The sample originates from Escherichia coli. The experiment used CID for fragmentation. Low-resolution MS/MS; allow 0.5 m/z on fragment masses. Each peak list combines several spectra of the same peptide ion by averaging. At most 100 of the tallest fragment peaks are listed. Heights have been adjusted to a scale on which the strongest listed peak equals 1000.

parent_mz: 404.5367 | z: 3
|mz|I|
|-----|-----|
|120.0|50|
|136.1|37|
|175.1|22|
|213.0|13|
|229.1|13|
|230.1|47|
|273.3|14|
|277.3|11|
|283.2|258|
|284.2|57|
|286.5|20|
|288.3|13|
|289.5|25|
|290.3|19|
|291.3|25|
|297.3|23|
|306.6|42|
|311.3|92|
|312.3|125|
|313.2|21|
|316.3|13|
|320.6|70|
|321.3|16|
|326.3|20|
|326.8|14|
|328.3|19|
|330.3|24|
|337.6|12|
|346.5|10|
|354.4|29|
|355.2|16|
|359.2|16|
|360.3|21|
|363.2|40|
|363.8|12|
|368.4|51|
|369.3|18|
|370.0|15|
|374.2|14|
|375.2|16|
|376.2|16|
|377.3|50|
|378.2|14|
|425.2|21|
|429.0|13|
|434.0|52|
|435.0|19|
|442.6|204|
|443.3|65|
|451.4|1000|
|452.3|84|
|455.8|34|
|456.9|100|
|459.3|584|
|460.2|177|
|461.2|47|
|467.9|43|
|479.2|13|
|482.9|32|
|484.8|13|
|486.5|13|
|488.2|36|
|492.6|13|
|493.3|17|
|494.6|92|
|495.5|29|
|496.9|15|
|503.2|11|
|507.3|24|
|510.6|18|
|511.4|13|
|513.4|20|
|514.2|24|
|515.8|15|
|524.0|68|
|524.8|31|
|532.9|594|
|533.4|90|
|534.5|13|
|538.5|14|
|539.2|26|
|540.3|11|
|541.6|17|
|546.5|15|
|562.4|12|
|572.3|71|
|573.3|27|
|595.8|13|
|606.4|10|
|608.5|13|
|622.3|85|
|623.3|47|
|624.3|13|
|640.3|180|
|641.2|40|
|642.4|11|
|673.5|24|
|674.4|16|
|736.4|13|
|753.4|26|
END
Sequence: FYNNTIFHR
Conf.: 0.99
Modified residues: none
Elemental formula: C57H78N16O14
Explained intensity: 59%
Source protein: Peptidyl-prolyl cis-trans isomerase B (ppiB, P23869)
Residues: 35-43
Assigned peaks:
136.1	immonium Y
175.1	y1
283.2	a2
311.3	b2
312.3	y2
425.2	b3
451.4	y7++
459.3	y3
460.2	y3 isotope
532.9	y8++
539.2	b4
540.3	b4 isotope
572.3	y4
573.3	y4 isotope
622.3	b5-H2O
640.3	b5
641.2	b5 isotope
673.5	y5
753.4	b6